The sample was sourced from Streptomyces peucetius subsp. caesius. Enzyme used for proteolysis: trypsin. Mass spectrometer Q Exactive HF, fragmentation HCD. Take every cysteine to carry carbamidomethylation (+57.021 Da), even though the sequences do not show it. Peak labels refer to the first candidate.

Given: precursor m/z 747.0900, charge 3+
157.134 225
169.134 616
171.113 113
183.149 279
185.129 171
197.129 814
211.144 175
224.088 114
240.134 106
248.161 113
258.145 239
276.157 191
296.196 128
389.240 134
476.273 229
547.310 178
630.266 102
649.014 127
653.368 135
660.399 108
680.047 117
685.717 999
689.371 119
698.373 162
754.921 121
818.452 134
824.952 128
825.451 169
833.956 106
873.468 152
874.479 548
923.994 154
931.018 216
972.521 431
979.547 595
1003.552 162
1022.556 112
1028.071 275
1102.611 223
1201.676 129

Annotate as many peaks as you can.
| m/z | ion |
|---|---|
| 276.157 | y2 +EK |
| 389.240 | y3 +L |
| 476.273 | y4 +S |
| 547.310 | y5 +A |
| 660.399 | y6 +L |
| 874.479 | y16(2+) |
| 931.018 | y17(2+) +L |
| 979.547 | y18(2+) +P |
| 653.368 | y18(3+) |
| 1028.071 | y19(2+) +P |
| 685.717 | y19(3+) |
| 185.129 | b2 +IA |
| 754.921 | b14(2+) |
| 258.145 | y2-18 |
| 157.134 | a2 |

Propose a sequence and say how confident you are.
IAPPLTISREELTSALASLEK
Estimated probability: 99%
Also possible: none